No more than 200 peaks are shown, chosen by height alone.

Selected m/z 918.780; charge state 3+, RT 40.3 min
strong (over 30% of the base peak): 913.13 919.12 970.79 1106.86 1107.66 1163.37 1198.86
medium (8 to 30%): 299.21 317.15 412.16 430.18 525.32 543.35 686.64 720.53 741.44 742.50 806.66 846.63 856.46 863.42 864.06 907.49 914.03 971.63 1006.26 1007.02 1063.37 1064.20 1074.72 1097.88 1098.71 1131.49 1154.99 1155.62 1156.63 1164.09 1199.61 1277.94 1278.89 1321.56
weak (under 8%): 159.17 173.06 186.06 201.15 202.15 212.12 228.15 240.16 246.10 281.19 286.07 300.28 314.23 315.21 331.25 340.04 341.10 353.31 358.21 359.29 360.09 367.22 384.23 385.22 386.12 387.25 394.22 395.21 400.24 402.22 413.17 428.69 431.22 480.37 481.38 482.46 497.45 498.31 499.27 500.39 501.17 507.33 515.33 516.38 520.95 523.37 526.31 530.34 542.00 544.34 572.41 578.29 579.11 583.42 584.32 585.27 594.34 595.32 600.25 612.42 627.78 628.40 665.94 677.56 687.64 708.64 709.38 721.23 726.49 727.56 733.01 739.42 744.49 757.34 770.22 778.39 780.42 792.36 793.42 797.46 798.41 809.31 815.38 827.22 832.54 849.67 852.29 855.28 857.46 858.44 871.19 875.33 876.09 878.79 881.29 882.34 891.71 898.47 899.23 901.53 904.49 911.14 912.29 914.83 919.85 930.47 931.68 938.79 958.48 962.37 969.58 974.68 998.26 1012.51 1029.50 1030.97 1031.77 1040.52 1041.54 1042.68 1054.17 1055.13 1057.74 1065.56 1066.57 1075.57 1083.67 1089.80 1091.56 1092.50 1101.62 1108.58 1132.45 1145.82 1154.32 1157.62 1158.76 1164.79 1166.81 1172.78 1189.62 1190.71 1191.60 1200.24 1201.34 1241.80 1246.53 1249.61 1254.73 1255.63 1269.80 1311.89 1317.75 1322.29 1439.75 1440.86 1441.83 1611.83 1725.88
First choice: LSGTALSNADVNGDGQVDALDFATM[Oxidation]KK
Estimated confidence: very high
Modifications: oxidation on M25; Calculated monoisotopic mass: 2753.3178 Da; Cleavages seen: 21 of 26; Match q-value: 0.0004; Protein's organism: Ruminiclostridium cellulolyticum; Residues whose order the peaks leave open: G3-T4, G13-D14, T24-K27
Matched peaks:
m/z 201.15: b2
m/z 359.29: b4
m/z 412.16: b5-H2O
m/z 413.17: b5-H2O isotope
m/z 430.18: b5
m/z 431.22: b5 isotope
m/z 523.37: y4
m/z 525.32: b6-H2O
m/z 526.31: b6-H2O isotope
m/z 543.35: b6
m/z 544.34: b6 isotope
m/z 594.34: y5
m/z 686.64: b15^2
m/z 720.53: y13^2
m/z 741.44: y6
m/z 744.49: b8
m/z 806.66: y15^2
m/z 815.38: b9
m/z 856.46: y7
m/z 857.46: y7 isotope
m/z 863.42: y16^2
m/z 930.47: b10
m/z 969.58: y8
m/z 970.79: y18^2
m/z 1006.26: y19^2
m/z 1029.50: b11
m/z 1040.52: y9
m/z 1041.54: y9 isotope
m/z 1063.37: y20^2
m/z 1106.86: y21^2
m/z 1155.62: y10
m/z 1156.63: y10 isotope
m/z 1163.37: y22^2
m/z 1198.86: y23^2
m/z 1254.73: y11
m/z 1277.94: y25^2
m/z 1321.56: y26^2
m/z 1439.75: y13
m/z 1440.86: y13 isotope
m/z 1611.83: y15
m/z 1725.88: y16

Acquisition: Cell pellets lysed in SDS/DTT buffer at 60 °C, TCA/acetone precipitation, filter-aided sample preparation with Trypsin/LysC digestion; 2D-LC-MS/MS, label-free, on an Orbitrap instrument. Experimental condition: organism: Ruminiclostridium cellulolyticum + Desulfovibrio vulgaris + Methanospirillum hungatei + Methanosaeta concilii; strain: H10 + Hildenborough + JF-1 + GP6; material: cells (quad-culture cell pellet); medium: modified VM medium with 10 g/L cellulose. Peptides were produced with trypsin as the protease. The mass spectrometer used was LTQ Orbitrap Elite, with HCD as the fragmentation method. Low-resolution MS/MS; allow 0.5 m/z on fragment masses.